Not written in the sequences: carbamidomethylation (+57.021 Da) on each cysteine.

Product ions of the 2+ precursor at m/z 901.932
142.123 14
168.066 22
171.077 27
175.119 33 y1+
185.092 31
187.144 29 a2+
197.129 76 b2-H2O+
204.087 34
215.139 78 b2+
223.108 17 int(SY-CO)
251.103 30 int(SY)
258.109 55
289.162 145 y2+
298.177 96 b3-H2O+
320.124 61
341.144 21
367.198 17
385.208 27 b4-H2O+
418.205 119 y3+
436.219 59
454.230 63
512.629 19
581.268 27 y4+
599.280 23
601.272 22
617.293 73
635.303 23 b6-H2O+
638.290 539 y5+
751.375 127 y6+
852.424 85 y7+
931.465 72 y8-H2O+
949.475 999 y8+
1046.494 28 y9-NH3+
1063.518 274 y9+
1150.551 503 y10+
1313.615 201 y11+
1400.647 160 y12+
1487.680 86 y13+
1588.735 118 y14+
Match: LTTSSYSNPTIGYENR - 0.99
Calculated mass: 1801.8483 Da | Explained intensity: 88% | Bond coverage: 14 of 15 | Neutral mass: 1801.849 Da

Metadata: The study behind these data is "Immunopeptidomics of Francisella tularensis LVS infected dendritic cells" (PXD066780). The samples were not digested with a protease. Source instrument: Q Exactive.